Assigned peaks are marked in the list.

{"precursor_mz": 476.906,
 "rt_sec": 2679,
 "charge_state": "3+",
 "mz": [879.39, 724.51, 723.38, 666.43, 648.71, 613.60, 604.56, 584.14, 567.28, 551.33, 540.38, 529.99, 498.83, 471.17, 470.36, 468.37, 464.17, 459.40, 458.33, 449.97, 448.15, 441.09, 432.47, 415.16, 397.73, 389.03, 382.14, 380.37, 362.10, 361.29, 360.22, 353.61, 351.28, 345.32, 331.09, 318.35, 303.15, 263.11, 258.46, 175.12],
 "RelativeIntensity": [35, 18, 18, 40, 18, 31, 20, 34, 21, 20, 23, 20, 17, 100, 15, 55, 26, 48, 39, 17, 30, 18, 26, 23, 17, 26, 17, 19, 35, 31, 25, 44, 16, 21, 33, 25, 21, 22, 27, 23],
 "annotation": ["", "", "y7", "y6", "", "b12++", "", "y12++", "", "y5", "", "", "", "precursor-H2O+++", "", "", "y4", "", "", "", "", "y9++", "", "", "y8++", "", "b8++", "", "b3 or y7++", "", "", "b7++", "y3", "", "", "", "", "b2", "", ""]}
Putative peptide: YVVSVSAGDSLM(ox)GK
Certainty: almost certain, 99%
Mods: oxidation on M12; Molecular formula: C61H101N15O22S; Monoisotopic mass: 1427.6966 Da; Intensity explained: 39%; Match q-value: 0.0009; Protein match: Putative endopeptidase (SAMN02745229_03745, A0A1M6EM26); Observed mass: 1427.696 Da

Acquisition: Recorded for this sample: medium: YCFA medium. The proteins were cleaved with trypsin. Fragmentation by CID. Fragment tolerance: 0.5 m/z.